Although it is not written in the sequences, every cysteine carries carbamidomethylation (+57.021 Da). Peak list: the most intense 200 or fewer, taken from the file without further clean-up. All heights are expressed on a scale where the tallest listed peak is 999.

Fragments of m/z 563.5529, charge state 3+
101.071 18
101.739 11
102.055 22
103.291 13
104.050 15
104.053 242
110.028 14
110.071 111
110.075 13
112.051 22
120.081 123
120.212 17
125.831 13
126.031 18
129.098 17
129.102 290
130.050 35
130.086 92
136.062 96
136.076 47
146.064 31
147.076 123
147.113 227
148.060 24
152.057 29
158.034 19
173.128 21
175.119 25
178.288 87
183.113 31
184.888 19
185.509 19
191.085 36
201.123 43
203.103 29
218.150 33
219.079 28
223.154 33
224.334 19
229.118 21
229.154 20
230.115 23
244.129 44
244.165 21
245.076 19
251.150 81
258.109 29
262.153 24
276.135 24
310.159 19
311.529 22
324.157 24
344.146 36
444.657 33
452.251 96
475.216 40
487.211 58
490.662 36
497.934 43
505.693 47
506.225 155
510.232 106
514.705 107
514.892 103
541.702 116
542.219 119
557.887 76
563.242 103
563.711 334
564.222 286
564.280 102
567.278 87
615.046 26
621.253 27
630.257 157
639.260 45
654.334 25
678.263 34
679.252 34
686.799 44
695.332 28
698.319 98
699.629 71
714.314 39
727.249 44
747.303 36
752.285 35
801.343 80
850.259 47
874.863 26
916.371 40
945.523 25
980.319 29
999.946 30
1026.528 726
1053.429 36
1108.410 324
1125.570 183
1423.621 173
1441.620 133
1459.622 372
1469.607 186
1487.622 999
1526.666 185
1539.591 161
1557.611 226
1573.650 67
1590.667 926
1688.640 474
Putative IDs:
1. MSLHS(+79.97)HDSM(+15.99)DFSAK [secure, 99%]
Backbone bonds with an ion: 11 of 13
Neutral mass: 1687.637 Da
Residues whose order the peaks leave open: H4-S5, F11-S12
Fragment ions:
| m/z | ion |
|---|---|
| 147.113 | y_1 |
| 218.150 | y_2 |
| 452.251 | y_4 |
| 567.278 | y_5 |
| 714.314 | y_6 |
| 801.343 | y_7 |
| 916.371 | y_8 |
| 1053.429 | y_9 |
| 679.252 | y_11++ |
| 1557.611 | y_13 |
| 219.079 | b_2 |
| 444.657 | b_7++ |
| 129.102 | y_1-H2O |
| 130.086 | y_1-NH3 |
| 201.123 | y_2-NH3 |
| 630.257 | y_11-H3PO4++ |
| 686.799 | y_12-H3PO4++ |
| 1459.622 | y_13-H3PO4 |
| 1539.591 | y_13-H2O |
| 727.249 | b_12-H2O++ |
| 191.085 | a_2 |
| 542.219 | p-CH4SO+++ |
| 1688.640 | p |
| 104.053 | Imm-M |
| 110.071 | Imm-H |
| 120.081 | Imm-F |

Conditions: Taxon: Exaiptasia diaphana. Protease used: trypsin. Fragment peaks have been charge-reduced to 1+ wherever their charge could be determined.